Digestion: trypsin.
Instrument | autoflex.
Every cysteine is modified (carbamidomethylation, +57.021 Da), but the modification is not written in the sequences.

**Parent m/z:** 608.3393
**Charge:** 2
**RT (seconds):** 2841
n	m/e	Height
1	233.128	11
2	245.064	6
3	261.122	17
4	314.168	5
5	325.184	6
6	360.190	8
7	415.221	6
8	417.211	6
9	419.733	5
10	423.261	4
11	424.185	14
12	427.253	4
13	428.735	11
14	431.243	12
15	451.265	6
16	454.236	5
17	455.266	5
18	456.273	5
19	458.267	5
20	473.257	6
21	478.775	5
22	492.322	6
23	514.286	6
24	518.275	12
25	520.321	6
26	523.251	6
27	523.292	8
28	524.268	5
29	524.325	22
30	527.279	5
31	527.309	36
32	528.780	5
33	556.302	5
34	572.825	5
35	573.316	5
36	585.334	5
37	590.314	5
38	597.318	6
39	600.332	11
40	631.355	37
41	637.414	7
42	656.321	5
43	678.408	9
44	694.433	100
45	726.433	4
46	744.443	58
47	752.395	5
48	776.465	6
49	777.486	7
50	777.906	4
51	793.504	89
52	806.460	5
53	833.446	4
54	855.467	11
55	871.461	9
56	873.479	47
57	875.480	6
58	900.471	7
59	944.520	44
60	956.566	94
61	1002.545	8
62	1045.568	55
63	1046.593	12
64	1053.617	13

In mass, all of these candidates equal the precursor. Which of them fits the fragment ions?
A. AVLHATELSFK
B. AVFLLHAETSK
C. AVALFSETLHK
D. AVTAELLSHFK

D
Matches (b and y ions) = 3 for A, 3 for B, 3 for C and 10 for D.

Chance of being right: 0.99
Labelled peaks:
ion	m/z
y3 +HFK	431.24
y4 +S	518.28
y5 +L	631.36
y6 +L	744.44
y7 +E	873.48
y8 +A	944.52
y9 +T	1045.57
y9²⁺	523.29
y10²⁺ +V	572.83
b6	585.33
y6-H2O	726.43
y7-H2O	855.47
y7-NH3²⁺	428.74
y9-H2O²⁺	514.29
b4-H2O	325.18
b5-H2O	454.24
TAEL internal	415.22
LLSH internal	451.27